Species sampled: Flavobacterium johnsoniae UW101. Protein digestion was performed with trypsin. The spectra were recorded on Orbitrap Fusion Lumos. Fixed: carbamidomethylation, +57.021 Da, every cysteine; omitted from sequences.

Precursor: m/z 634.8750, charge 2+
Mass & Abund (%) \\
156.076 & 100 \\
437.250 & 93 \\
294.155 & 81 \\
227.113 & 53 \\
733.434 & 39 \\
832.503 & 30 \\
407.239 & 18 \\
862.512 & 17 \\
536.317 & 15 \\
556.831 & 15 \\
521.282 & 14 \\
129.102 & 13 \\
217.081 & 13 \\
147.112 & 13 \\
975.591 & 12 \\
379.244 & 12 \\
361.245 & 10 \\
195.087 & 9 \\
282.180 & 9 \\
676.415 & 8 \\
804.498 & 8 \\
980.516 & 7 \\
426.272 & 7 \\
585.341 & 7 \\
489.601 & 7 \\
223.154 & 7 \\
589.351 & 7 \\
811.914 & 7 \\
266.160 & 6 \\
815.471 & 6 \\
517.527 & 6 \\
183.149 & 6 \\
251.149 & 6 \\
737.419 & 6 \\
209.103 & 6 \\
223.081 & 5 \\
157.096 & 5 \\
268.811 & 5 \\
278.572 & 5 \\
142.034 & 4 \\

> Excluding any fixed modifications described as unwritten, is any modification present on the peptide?
The answer is no.

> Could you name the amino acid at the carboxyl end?
Histidine, symbol H.

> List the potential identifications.
1) VGHINLVVPIAH | secure

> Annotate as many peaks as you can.
156.076 = y1, 437.250 = y4, 294.155 = b3, 227.113 = y2, 733.434 = b7, 832.503 = b8, 407.239 = b4, 862.512 = y8, 536.317 = y5, 556.831 = y10(2+), 521.282 = b5, 129.102 = a2, 975.591 = y9, 379.244 = a4, 195.087 = int. GH, 282.180 = int. PIA, 426.272 = int. NLVV, 585.341 = y11(2+), 223.154 = int. HI-28, 266.160 = a3, 815.471 = b8-17, 251.149 = int. HI, 209.103 = y2-18, 157.096 = b2